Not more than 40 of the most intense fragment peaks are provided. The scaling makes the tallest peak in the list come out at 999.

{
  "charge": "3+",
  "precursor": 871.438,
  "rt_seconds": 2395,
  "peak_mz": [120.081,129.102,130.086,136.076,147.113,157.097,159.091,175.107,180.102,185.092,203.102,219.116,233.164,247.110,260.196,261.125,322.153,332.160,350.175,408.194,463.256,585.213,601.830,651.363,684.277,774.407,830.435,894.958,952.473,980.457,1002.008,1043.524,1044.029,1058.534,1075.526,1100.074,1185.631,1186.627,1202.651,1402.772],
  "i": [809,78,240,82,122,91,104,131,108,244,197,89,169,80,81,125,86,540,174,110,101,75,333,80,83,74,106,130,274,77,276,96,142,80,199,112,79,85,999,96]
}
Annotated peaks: 147.113 [y(1) +K], 260.196 [y(2) +L], 774.407 [y(6)], 1202.651 [y(10)], 601.830 [y(10)(2+)], 651.363 [y(11)(2+) +V], 1402.772 [y(12) +T], 830.435 [y(14)(2+) +EQ], 894.958 [y(15)(2+) +E], 952.473 [y(16)(2+) +D], 1002.008 [y(17)(2+) +V], 1075.526 [y(18)(2+) +M[+15.9949]], 203.102 [b(2) +TT], 350.175 [b(3) +F], 463.256 [b(4) +L], 129.102 [y(1)-H2O], 130.086 [y(1)-NH3], 1185.631 [y(10)-NH3], 1043.524 [y(18)-CH4SO(2+)], 185.092 [b(2)-H2O], 332.160 [b(3)-H2O], 175.107 [a(2)], 219.116 [internal M[+15.9949]V-CO], 247.110 [internal M[+15.9949]V], 261.125 [internal LM[+15.9949]], 408.194 [internal FLM[+15.9949]], 120.081 [F immonium], 1044.029 [y(18)-CH4SO(2+) 13C], 1186.627 [y(10)-NH3 13C]
Best match: TTFLM[+15.9949]VDEEQTVPFALRDENLK
ID confidence: firm, 99%
Modified residues: oxidation on M5 | Intensity explained: 85% | Backbone bonds with an ion: 13 of 21 | Source protein: Hemicentin-1 (HMCN1, Q96RW7) | Protein positions: 5567-5588 | Species: Homo sapiens

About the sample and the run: The sample originates from Homo sapiens. Fragmentation: HCD.